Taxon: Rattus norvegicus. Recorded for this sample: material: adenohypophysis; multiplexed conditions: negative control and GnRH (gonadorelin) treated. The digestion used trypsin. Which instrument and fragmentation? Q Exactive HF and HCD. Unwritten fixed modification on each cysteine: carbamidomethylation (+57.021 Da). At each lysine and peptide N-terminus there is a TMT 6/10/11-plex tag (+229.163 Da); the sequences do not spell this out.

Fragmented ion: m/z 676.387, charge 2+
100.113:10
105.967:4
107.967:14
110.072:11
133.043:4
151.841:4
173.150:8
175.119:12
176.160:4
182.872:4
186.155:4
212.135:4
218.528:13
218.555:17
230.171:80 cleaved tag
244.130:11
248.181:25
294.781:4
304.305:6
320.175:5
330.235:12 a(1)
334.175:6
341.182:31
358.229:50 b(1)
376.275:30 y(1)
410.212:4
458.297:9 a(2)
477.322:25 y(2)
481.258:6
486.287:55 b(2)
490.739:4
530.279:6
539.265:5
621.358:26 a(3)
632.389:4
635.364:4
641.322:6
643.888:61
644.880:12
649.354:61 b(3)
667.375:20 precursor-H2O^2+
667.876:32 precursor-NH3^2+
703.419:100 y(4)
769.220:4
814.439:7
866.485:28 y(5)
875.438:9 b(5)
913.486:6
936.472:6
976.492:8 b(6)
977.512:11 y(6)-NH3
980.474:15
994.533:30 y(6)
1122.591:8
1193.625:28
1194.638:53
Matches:
* QQYPETK (confidence 99%)
Mods: only the fixed ones
Molecular formula: C55[13C]8H100N12[15N]2O18
Backbone bonds with an ion: 5 of 6
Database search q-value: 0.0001
Protein's organism: Rattus norvegicus